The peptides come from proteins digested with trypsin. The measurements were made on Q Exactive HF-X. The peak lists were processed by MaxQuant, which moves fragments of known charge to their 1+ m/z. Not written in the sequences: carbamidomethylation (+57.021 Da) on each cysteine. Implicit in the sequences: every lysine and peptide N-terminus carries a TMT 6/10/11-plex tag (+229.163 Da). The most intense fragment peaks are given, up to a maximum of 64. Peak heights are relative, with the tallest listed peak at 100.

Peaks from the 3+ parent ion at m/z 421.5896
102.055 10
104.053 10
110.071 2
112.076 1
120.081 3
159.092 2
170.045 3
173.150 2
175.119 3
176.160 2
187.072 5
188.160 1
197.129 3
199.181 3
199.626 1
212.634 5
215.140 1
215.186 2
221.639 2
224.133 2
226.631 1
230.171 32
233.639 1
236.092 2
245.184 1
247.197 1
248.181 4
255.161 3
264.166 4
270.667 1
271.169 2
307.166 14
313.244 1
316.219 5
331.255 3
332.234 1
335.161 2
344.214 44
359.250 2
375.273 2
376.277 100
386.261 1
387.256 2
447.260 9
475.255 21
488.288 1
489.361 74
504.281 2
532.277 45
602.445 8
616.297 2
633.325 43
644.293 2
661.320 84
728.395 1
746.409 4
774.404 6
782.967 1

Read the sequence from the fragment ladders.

A neutral mass of 1261.747 Da follows from the precursor at m/z 421.5896 with charge 3+.

Beginning at water plus a proton (19.018), read the y ions from the C-terminus:
y1 376.277: +357.259 = K(+229.16)
y2 489.361: +113.084 = L/I
y3 602.445: +113.084 = L/I
MH+ exceeds the last y ion by 660.31, corresponding to a stretch of undetermined residues

Start at 1.007 (a proton) and follow the b series from the N-terminus:
b1 344.214: +343.207 = N with the terminal +229.16
b2 475.255: +131.041 = M
b3 532.277: +57.022 = G
b4 661.320: +129.043 = E
b5 774.404: +113.084 = L/I
Remainder from the last b ion to MH+ minus water: 470.34 = a mass that would fit K(+229.16) + L/I

Sequence matched: NMGEILK (theoretical mass 1261.747 Da). Note that the steps do not separate L from I.

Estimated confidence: near certain
Annotation: 102.055 (immonium E); 104.053 (immonium M); 187.072 (GE internal); 230.171 (whole tag); 245.184 (y2 2+); 316.219 (a1); 344.214 (b1); 359.250 (y1-NH3); 376.277 (y1); 447.260 (a2); 475.255 (b2); 489.361 (y2); 504.281 (a3); 532.277 (b3); 602.445 (y3); 633.325 (a4); 644.293 (b4-NH3); 661.320 (b4); 746.409 (a5); 774.404 (b5)